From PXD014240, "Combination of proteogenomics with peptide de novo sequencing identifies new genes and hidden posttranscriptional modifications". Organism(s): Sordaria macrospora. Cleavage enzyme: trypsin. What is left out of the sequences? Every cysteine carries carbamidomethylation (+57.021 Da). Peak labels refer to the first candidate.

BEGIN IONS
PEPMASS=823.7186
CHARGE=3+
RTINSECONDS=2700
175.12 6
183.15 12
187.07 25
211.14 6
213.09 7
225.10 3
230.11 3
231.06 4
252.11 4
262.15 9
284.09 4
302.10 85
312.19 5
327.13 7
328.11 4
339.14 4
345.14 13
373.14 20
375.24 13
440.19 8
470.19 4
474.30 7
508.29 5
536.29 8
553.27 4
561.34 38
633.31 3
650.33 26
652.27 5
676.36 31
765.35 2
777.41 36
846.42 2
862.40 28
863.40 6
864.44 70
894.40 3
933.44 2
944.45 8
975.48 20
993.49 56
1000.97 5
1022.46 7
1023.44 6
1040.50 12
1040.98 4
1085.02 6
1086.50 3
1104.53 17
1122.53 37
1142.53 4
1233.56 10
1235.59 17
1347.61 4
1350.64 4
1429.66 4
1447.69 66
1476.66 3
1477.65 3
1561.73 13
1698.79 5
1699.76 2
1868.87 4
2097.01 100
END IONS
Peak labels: y1 = 175.12, y2 = 262.15, y3 = 375.24, y4 = 474.30, y5 = 561.34, y6 = 676.36, y7 = 777.41, y8 = 864.44, y9 = 993.49, y10 = 1122.53, y12 = 1350.64, y13 = 1447.69, y14 = 1561.73, y15 = 1698.79, y19 = 2097.01, b2 = 187.07, b3 = 302.10, b4 = 373.14, b5 = 470.19, b10 = 1022.46, b13 = 1347.61, b14 = 1476.66, y9-H2O = 975.48, y17-H2O = 1868.87, y19-NH3 2+ = 1040.50, b3-H2O = 284.09, a4 = 345.14, int. PI-CO = 183.15, int. PI = 211.14, int. PD = 213.09, int. SH = 225.10, int. DD = 231.06, int. HN = 252.11, int. PIT = 312.19, int. NPD = 327.13, int. SHN = 339.14, int. TSHN = 440.19, int. PITSH = 536.29, int. PITSHN = 650.33
Call: ADDAPITSHNPDLEESTDSVISR, 99%
Calculated mass: 2468.1303 Da | Share of listed intensity explained: 83% | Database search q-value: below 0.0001 | Taxon: Sordaria macrospora | Measured neutral mass: 2468.134 Da | Order not fixed by the main ion series: A1-D2, I6-S8, D12-L13